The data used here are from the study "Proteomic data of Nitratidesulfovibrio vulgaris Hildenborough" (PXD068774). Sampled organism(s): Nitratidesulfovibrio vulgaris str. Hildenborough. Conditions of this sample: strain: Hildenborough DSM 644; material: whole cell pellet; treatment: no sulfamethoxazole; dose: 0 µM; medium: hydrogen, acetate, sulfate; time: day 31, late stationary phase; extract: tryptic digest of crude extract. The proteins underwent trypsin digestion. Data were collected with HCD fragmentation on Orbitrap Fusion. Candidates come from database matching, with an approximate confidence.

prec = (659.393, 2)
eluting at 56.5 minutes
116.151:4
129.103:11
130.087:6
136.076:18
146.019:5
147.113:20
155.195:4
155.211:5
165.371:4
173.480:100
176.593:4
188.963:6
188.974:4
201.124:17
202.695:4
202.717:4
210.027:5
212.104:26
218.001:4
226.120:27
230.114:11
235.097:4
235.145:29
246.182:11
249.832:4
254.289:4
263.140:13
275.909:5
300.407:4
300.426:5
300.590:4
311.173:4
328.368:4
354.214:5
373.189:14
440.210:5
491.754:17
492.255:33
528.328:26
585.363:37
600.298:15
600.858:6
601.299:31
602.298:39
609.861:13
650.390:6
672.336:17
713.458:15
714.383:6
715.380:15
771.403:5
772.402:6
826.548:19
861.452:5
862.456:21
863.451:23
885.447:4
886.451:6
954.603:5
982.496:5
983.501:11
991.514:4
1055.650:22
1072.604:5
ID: VYTQLKPEIVK (0.99)
Modified residues: none; Chemical formula: C62H104N14O17; Explained intensity: 32%; Cleavages seen: 8 of 10; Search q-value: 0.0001; Protein: Ion-translocating oxidoreductase complex subunit G (rnfG, Q727R1); Location: 178-188; Precursor neutral mass: 1316.771 Da; Stretches of unproven order: P7-I9
Assignments: 129.103 [y(1)-H2O] | 130.087 [y(1)-NH3] | 136.076 [immonium Y] | 147.113 [y(1)] | 235.145 [a(2)] | 246.182 [y(2)] | 263.140 [b(2)] | 528.328 [y(9)(2+)] | 585.363 [y(5)] | 600.858 [y(10)-H2O(2+)] | 609.861 [y(10)(2+)] | 650.390 [parent-H2O(2+)] | 713.458 [y(6)] | 826.548 [y(7)] | 954.603 [y(8)] | 1055.650 [y(9)] | 1072.604 [b(9)]